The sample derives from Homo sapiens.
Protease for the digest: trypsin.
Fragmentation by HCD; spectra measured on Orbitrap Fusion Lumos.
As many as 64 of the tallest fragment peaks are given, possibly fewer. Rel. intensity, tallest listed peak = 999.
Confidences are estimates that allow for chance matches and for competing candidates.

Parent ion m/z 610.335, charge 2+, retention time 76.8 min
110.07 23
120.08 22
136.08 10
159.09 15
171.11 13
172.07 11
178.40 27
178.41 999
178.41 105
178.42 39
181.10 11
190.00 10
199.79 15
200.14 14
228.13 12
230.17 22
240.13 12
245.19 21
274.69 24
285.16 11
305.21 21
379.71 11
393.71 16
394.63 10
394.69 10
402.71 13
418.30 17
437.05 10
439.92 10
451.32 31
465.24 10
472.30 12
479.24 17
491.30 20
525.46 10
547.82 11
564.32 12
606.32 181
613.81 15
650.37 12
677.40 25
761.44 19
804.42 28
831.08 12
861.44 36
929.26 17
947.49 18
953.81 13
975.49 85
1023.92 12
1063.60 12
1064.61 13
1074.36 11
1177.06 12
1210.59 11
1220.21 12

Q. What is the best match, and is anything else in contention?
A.
1) (tmtpro)-WDPTGNLL	98%

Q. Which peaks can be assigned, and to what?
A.
245.19 y2 +LL
491.30 b1 +(tmtpro)-W
606.32 b2 +D
804.42 b4 +PT
861.44 b5 +G
975.49 b6 +N
947.49 a6
159.09 imm. W
305.21 whole tag

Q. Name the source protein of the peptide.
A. F-box-like/WD repeat-containing protein TBL1XR1 (TBL1XR1, Q9BZK7), residues 357 to 364.